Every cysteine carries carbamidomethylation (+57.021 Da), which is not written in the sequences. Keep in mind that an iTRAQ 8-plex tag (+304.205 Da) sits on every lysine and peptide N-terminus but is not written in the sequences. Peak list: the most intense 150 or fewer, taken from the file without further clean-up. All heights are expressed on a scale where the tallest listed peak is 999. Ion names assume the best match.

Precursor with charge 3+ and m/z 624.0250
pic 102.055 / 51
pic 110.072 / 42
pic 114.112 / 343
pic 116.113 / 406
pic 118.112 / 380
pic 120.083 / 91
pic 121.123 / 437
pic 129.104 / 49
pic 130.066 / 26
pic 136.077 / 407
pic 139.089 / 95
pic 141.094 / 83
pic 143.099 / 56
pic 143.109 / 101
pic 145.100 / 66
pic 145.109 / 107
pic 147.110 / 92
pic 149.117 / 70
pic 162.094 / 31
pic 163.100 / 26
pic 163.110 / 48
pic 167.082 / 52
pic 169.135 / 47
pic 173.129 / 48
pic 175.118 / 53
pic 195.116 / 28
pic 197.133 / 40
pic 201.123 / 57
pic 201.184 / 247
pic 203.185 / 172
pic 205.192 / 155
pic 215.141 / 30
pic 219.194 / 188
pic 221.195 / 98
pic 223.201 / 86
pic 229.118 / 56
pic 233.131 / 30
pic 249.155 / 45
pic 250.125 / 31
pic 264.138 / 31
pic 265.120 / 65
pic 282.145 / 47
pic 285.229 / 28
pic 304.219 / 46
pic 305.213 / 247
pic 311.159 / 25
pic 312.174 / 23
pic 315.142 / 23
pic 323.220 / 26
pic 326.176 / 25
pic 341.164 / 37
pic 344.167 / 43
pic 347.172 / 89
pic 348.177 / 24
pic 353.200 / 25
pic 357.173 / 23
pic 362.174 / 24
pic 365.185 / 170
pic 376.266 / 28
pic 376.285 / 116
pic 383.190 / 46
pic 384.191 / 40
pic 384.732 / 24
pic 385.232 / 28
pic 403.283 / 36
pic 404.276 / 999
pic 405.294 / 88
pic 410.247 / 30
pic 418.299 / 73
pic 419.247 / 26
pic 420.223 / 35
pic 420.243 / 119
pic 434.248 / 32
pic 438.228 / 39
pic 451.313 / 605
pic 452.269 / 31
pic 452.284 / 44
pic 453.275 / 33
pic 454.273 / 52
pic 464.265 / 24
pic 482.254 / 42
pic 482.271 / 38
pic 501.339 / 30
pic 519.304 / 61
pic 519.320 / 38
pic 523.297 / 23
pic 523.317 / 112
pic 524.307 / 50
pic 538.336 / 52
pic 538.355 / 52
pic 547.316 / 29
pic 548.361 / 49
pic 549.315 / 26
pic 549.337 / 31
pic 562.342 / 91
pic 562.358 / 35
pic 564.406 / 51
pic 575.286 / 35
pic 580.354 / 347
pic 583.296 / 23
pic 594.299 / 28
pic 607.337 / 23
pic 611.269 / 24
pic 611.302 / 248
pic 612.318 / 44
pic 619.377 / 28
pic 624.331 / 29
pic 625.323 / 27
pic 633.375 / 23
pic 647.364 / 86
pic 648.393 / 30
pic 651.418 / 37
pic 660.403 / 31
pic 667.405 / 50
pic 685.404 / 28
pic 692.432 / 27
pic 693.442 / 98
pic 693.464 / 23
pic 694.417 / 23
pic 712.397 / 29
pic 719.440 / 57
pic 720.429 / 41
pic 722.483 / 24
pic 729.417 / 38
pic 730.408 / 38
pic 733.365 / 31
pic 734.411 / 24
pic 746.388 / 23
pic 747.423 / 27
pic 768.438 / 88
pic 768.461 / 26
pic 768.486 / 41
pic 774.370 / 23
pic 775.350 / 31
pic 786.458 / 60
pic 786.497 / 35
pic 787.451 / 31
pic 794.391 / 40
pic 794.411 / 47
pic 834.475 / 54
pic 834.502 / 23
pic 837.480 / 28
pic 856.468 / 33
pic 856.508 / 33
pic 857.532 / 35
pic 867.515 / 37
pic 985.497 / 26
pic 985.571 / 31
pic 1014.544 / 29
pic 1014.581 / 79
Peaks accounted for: 451.313 y1 +K; 580.354 y2 +E; 693.442 y3 +L; 856.508 y4 +Y; 404.276 b1 +V; 501.339 b2 +P; 685.404 b4 +PS; 786.458 b5 +T; 1014.581 b7 +VE; 562.358 y2-H2O; 420.243 y4-NH3²⁺; 667.405 b4-H2O; 768.461 b5-H2O; 867.515 b6-H2O; 376.285 a1; 282.145 internal PPS; 383.190 internal PPST; 482.254 internal PPSTV; 611.302 internal PPSTVE; 102.055 Imm-E; 136.077 Imm-Y; 305.213 tag ion; 114.112 reporter ion; 116.113 reporter ion; 118.112 reporter ion
Best candidate: VPPSTVEYLEK (confident)
Modifications: only the fixed ones
Monoisotopic mass: 1869.0709 Da
Error: -9.5 ppm
Intensity explained: 43%
Cleavages seen: 8 of 10
Protein's organism: Felis catus
Residues the ladder does not order: P3-S4, V6-E7

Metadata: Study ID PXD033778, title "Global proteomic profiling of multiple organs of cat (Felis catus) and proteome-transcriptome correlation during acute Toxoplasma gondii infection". This sample is of Felis catus origin. Tissue lysed in urea/thiourea, trypsin digestion, 8-plex iTRAQ labelling, SCX into 20 fractions, nanoLC on C18, TripleTOF 5600 data-dependent acquisition. The sample: time: 7 days post-infection. Protease for the digest: trypsin. Instrument of acquisition: TripleTOF 5600.